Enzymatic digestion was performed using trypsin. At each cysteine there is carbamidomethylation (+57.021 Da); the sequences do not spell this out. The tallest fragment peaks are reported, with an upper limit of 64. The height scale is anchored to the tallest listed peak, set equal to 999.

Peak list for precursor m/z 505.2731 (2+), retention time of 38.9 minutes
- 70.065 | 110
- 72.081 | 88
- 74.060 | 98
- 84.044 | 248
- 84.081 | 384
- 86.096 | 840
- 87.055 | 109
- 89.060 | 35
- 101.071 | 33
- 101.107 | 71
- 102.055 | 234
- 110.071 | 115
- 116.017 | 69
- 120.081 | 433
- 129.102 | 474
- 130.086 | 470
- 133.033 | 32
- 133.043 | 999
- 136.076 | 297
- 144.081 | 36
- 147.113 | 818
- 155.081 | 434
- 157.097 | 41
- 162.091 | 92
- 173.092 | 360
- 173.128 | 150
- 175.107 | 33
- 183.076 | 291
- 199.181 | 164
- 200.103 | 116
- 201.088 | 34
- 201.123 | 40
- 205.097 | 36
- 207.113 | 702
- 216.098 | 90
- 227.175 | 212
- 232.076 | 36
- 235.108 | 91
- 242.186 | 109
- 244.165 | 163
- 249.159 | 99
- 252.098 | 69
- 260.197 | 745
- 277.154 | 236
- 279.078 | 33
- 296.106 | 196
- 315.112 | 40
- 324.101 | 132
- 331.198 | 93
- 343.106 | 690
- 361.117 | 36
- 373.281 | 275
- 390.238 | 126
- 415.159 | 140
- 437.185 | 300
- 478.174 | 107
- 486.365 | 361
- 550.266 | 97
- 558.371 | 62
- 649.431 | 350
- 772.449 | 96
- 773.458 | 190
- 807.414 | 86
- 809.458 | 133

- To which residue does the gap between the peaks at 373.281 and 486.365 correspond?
  The match is leucine or isoleucine (L/I): gap 113.084, residue mass 113.084.

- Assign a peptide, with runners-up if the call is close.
  EACYLILK 99%

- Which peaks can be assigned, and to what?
  84.044 [imm(E-18)] | 84.081 [imm(K-17)] | 86.096 [imm(L/I)] | 101.107 [imm(K)] | 102.055 [a1] | 129.102 [y1-18] | 130.086 [y1-17] | 133.043 [imm(C(cam))] | 136.076 [imm(Y)] | 147.113 [y1] | 173.092 [a2] | 183.076 [b2-18] | 199.181 [int. LI-28] | 201.088 [b2] | 227.175 [int. LI] | 232.076 [int. AC] | 242.186 [y2-18] | 249.159 [int. YL-28] | 260.197 [y2] | 277.154 [int. YL] | 296.106 [int. CY-28] | 324.101 [int. CY] | 343.106 [b3-18] | 361.117 [b3] | 373.281 [y3] | 390.238 [int. YLI] | 437.185 [int. CYL] | 486.365 [y4] | 550.266 [int. CYLI] | 649.431 [y5] | 809.458 [y6]